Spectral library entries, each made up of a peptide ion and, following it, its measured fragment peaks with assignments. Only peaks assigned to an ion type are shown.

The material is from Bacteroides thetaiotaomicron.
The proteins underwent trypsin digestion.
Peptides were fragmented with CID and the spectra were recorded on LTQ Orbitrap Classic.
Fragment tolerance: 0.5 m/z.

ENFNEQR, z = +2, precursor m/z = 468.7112
175.1 12 y1
226.2 7 b2-H2O
244.2 4 b2
303.2 33 y2
347.3 13 y5²⁺
373.1 12 b3-H2O
414.4 3 y3-H2O
432.3 22 y3
459.9 100 prec-H2O²⁺
487.2 11 b4-H2O
529.4 7 y4-NH3
546.4 23 y4
616.3 32 b5-H2O
676.4 6 y5-NH3
693.5 11 y5
Probability correct: 0.99

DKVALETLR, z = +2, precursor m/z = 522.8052
226.1 25 b2-H2O
244.1 15 b2
288.2 2 y2
315.3 3 a3
325.2 14 b3-H2O
343.3 27 b3
389.4 10 y3
414.3 9 b4
465.4 32 y8²⁺
500.4 10 y4-H2O
501.4 2 y4-H2O 13C
514.1 57 prec-H2O²⁺
631.4 26 y5
632.4 1 y5 13C
656.5 4 b6
702.5 100 y6
703.6 8 y6 13C
801.6 77 y7
802.6 8 y7 13C
870.5 3 b8
Probability correct: 0.99